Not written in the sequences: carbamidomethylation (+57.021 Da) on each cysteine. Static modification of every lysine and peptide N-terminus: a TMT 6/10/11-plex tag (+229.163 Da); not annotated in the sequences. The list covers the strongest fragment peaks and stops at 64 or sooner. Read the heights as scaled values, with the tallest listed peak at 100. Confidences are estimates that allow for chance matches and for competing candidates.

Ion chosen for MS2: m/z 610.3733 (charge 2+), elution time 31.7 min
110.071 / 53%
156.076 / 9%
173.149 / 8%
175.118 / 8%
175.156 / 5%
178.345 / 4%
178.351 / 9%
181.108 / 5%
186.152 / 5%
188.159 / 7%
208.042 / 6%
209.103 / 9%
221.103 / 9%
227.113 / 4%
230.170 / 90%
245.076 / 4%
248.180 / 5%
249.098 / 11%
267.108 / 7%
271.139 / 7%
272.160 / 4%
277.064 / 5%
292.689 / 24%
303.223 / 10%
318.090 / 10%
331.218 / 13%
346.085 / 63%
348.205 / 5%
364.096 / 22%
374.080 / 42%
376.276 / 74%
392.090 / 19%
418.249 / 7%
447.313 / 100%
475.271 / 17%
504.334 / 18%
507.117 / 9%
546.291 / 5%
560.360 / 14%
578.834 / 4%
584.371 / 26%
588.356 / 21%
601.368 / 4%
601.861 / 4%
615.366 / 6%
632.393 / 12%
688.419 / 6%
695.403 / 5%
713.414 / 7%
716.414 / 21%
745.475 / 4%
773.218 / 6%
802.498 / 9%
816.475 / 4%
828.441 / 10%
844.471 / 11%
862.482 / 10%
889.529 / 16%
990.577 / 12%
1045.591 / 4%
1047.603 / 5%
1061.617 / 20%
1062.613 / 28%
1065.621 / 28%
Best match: TSGLQQK, 99%
Calculated monoisotopic mass: 1218.7338 Da; Precursor mass error: -1.4 ppm; Share of listed intensity explained: 36%; Bond coverage: 6 of 6; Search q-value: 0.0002; Observed mass: 1218.732 Da; Residues the ladder does not order: none
Peak assignments: y1 at 376.28, y2 at 504.33, y3 at 632.39, y4 at 745.48, y5 at 802.50, y6 at 889.53, b1 at 331.22, b2 at 418.25, b3 at 475.27, b4 at 588.36, b5 at 716.41, b6 at 844.47, y3-NH3 at 615.37, a1 at 303.22, a4 at 560.36, a5 at 688.42, a6 at 816.48, precursor-H2O++ at 601.37, precursor-NH3++ at 601.86, whole tag at 230.17

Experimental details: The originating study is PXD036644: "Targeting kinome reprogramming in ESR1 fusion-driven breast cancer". Species listed for the study: Homo sapiens and Mus musculus. Conditions of this sample: material: patient-derived xenograft tumor; clinical group: ER-positive breast cancer; fraction: 04. Cleaved with trypsin. These are HCD spectra acquired on LTQ Orbitrap.